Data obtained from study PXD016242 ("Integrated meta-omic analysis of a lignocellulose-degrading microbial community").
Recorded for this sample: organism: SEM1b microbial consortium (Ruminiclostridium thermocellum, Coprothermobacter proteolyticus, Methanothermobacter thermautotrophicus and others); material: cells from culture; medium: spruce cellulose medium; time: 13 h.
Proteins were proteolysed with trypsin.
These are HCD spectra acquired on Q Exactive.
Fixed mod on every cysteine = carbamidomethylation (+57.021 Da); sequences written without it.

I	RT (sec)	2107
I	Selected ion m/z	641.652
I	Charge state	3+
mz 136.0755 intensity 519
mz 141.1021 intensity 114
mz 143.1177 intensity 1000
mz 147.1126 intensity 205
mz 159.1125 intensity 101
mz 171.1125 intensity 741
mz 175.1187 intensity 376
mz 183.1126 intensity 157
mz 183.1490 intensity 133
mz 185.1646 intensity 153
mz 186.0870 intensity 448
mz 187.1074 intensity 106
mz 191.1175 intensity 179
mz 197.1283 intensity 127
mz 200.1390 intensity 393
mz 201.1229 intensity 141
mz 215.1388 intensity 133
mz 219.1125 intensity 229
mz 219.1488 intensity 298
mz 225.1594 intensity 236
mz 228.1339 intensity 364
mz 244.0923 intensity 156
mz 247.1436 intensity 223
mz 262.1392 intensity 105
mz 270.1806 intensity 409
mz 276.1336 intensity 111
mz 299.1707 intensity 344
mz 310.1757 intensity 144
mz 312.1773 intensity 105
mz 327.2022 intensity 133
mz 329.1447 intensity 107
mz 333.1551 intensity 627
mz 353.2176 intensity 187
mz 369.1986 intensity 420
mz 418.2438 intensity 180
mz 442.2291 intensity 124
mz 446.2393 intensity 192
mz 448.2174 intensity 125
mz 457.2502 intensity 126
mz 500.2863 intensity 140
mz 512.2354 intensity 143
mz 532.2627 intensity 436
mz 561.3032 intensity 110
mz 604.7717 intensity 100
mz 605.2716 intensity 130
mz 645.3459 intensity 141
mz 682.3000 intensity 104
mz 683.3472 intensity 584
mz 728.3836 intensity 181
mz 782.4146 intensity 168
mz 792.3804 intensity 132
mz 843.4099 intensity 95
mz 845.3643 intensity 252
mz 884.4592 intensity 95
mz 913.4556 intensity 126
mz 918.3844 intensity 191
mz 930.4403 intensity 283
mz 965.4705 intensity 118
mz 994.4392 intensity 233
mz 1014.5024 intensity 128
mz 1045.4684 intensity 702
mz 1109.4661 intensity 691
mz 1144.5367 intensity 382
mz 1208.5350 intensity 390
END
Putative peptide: GLVFANLVDSDM(ox)IYGHR
Confidence: 99%
Formula: C85H131N23O26S
Intensity explained: 55%
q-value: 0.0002
Source protein: Phosphopentomutase (deoB, B5Y8P0)
Residues: 275-291
Taxon: Coprothermobacter proteolyticus
Observed mass: 1921.934 Da
Order taken from the database: G1-L2, F4-L7, S10-D11
Labelled peaks:
immonium Y 136.0755
a2 143.1177
b2 171.1125
y1 175.1187
b3 270.1806
internal ANL 299.1707
y2 312.1773
internal NLV 327.2022
internal FAN 333.1551
y3 369.1986
internal NLVD 442.2291
internal FANL 446.2393
y4 532.2627
y10²⁺ 604.7717
y10²⁺ iso1 605.2716
y5 645.3459
y6-CH4SO 728.3836
y6 792.3804
y7-CH4SO 843.4099
y8-CH4SO 930.4403
y8 994.4392
y9-CH4SO 1045.4684
y9 1109.4661
y10-CH4SO 1144.5367
y10 1208.5350